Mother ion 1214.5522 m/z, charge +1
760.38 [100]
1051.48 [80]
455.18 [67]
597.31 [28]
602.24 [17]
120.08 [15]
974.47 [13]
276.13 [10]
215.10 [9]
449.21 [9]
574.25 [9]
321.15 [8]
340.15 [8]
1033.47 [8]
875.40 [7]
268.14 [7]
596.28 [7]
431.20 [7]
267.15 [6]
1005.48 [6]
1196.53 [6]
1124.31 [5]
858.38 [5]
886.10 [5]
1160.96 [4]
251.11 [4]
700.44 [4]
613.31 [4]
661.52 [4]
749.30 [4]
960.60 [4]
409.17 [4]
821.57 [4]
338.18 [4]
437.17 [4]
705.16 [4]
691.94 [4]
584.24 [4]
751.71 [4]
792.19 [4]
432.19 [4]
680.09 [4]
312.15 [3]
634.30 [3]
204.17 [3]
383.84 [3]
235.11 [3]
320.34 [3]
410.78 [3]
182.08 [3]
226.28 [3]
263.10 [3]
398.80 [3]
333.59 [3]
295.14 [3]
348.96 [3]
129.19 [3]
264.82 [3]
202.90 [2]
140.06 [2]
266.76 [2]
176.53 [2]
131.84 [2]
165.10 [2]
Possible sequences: {"[-17.0265]-QEVDFFQRY": "99%"}
Share of listed intensity explained: 55%
Cleavages seen: 6 of 8
Organism: Homo sapiens
Observed mass: 1213.545 Da
Residues the ladder does not order: Q1-E2, F6-Q7
What each peak is:
m/z 120.08: Imm-F
m/z 182.08: y1
m/z 215.10: int. VD
m/z 235.11: int. DF-CO
m/z 263.10: int. DF
m/z 276.13: int. FQ
m/z 312.15: a3
m/z 338.18: y2
m/z 340.15: b3
m/z 437.17: b4-H2O
m/z 455.18: b4
m/z 574.25: a5
m/z 584.24: b5-H2O
m/z 596.28: y4-NH3
m/z 602.24: b5
m/z 613.31: y4
m/z 760.38: y5
m/z 858.38: y6-NH3
m/z 875.40: y6
m/z 974.47: y7
m/z 1005.48: a8
m/z 1033.47: b8
m/z 1196.53: p-H2O

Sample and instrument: Species sampled: Homo sapiens. Conditions of this sample: strain: C8166; material: T cell line cells; treatment: HIV-1 IIIB infection; extract: HLA class I-bound peptides (W6/32 immunoprecipitation). No protease was used to prepare these peptides. Acquisition instrument: Orbitrap Fusion Lumos.